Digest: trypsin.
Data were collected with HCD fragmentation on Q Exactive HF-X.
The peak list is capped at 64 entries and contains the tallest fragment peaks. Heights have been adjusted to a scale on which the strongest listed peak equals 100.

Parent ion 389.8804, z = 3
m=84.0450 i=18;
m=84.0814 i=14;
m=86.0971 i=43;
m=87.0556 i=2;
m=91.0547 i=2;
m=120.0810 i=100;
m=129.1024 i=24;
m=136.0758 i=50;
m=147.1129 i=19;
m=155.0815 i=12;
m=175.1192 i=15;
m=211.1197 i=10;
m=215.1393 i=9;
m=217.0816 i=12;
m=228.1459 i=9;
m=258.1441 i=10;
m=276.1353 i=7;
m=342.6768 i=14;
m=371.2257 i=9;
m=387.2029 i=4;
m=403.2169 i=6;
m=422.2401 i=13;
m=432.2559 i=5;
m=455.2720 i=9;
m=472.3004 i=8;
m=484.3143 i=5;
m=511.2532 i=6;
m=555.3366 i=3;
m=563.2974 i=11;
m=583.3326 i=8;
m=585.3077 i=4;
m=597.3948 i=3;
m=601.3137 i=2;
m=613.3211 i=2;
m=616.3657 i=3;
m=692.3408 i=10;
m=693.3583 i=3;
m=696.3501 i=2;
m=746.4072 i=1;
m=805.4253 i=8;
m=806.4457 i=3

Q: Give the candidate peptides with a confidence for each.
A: ARLNQYFQK (99%)

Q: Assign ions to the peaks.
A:
y1: 147.1129
y3: 422.2401
y4: 585.3077
b2: 228.1459
b4: 455.2720
b5: 583.3326
y1-H2O: 129.1024
y2-NH3: 258.1441
b2-NH3: 211.1197
a5: 555.3366
int FQ: 276.1353
immonium Q-NH3: 84.0450
immonium K-NH3: 84.0814
immonium L/I: 86.0971
immonium N: 87.0556
immonium F: 120.0810
immonium Y: 136.0758
Likely also present: FSELEMKER (3+), giving y1 175.1192, y3 432.2559, y4 563.2974, y5 692.3408, y6 805.4253